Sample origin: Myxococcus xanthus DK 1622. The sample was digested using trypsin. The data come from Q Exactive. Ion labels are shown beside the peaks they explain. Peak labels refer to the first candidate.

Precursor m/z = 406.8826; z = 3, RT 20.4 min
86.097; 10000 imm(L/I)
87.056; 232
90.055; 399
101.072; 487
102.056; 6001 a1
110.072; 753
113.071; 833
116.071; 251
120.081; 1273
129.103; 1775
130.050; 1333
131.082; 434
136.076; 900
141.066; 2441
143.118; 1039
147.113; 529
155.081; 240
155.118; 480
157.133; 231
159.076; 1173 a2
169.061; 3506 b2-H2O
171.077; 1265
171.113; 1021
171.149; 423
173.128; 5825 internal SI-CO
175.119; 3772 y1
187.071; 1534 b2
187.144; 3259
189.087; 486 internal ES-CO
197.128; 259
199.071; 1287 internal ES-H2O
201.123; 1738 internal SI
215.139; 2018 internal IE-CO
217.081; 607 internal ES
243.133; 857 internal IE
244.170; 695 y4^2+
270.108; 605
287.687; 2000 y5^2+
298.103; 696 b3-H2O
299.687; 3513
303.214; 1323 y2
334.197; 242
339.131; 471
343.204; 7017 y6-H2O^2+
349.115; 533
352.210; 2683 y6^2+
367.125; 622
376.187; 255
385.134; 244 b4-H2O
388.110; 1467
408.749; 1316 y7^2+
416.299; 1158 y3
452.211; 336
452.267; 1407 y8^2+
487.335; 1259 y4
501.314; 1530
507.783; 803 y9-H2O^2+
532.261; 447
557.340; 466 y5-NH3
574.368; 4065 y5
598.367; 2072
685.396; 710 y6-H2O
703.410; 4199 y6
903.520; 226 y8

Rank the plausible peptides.
EGESIESALKR - 0.99

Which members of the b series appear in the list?
b2.

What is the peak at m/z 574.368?
Peak m/z 574.368 -> y5: the last 5 residues (SALKR), charge 1+.